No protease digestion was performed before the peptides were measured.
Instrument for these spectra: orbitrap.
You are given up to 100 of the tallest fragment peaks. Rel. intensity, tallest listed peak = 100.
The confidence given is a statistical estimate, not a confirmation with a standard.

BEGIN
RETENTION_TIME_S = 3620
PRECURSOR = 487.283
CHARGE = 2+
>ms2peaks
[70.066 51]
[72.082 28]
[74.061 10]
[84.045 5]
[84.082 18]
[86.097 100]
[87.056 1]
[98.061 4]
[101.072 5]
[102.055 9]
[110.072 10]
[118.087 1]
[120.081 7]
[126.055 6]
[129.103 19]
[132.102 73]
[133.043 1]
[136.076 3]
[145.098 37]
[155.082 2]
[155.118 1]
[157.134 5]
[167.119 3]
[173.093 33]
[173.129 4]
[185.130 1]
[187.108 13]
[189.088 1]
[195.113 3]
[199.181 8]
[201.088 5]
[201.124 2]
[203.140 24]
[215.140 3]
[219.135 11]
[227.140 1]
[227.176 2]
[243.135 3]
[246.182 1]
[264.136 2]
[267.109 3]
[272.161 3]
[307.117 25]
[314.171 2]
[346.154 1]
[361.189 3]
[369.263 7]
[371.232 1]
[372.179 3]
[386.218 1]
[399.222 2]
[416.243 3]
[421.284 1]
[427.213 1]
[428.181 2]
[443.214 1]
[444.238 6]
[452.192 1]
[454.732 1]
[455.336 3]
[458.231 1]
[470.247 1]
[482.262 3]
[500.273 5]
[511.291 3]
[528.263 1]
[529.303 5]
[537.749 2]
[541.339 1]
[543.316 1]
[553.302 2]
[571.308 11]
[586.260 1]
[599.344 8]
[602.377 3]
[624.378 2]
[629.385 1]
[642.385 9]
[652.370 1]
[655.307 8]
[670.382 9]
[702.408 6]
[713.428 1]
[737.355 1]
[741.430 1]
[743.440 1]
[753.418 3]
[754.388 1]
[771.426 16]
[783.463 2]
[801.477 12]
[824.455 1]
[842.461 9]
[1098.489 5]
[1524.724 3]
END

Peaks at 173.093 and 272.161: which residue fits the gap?
Delta = 99.068; match: valine (V) (residue mass 99.068).

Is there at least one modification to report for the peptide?
No, there is none to report.

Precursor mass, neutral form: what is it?
972.551 Da, the result of (m/z minus 1.00728) times 2.

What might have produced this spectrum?
- TAVKELEAL (firm, 99%)

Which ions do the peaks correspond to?
132.102 is y1+, 203.140 is y2+, 702.408 is y6+, 801.477 is y7+, 173.093 is b2+, 272.161 is b3+, 529.303 is b5+, 642.385 is b6+, 771.426 is b7+, 386.218 is b7++, 842.461 is b8+, 185.130 is y2-H2O+, 314.171 is y3-H2O+, 783.463 is y7-H2O+, 155.082 is b2-H2O+, 511.291 is b5-H2O+, 624.378 is b6-H2O+, 753.418 is b7-H2O+, 824.455 is b8-H2O+, 74.061 is a1+, 145.098 is a2+, 201.088 is int(EA), 215.140 is int(EL-CO), 243.135 is int(EL), 371.232 is int(KEL), 372.179 is int(ELE), 443.214 is int(ELEA), 500.273 is int(KELE), 72.082 is immonium V, 84.045 is immonium E-H2O, 84.082 is immonium K-NH3, 86.097 is immonium L/I, 102.055 is immonium E

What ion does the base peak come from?
Peak m/z 86.097 -> immonium L/I: the immonium ion of leucine or isoleucine.

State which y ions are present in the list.
y1, y2, y6 and y7.

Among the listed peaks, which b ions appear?
b2, b3, b5, b6, b7 and b8.